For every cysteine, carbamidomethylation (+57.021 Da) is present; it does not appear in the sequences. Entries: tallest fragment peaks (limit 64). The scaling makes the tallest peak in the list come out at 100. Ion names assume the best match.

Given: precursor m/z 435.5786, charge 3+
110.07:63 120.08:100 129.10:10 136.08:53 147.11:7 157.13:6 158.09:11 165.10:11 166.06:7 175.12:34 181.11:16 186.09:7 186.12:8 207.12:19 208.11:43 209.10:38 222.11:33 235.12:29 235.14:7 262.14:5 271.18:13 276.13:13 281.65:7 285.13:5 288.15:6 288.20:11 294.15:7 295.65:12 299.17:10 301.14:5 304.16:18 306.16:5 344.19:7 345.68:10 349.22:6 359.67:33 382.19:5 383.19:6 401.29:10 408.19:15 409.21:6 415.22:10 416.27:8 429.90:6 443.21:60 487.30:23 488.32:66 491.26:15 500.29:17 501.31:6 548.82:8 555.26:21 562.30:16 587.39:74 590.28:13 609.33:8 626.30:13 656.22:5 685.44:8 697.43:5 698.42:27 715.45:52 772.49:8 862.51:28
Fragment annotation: imm(H) = 110.07 | imm(F) = 120.08 | y1-NH3 = 158.09 | y1 = 175.12 | a2 = 181.11 | PH-CO internal = 207.12 | b2 = 209.10 | b4^2 = 222.11 | PH internal = 235.12 | y2-NH3 = 271.18 | FQ internal = 276.13 | HF internal = 285.13 | b3-H2O = 288.15 | y2 = 288.20 | b5^2 = 295.65 | b3 = 306.16 | y6-H2O^2 = 349.22 | b6^2 = 359.67 | PHF internal = 382.19 | y3 = 401.29 | b7^2 = 409.21 | a4 = 415.22 | precursor-NH3^3 = 429.90 | b4 = 443.21 | y4 = 488.32 | y8^2 = 500.29 | y9^2 = 548.82 | y5 = 587.39 | b5 = 590.28 | y6-H2O = 697.43 | y6-NH3 = 698.42 | y6 = 715.45 | y7 = 862.51
Call: HAPHFQVSLLR (99%)
Formula: C60H93N19O14
Calculated mass: 1303.7149 Da
Cleavages seen: 9 of 10
Species: Homo sapiens
Measured neutral mass: 1303.714 Da

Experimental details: In terms of species, the sample is from Homo sapiens. These are HCD spectra.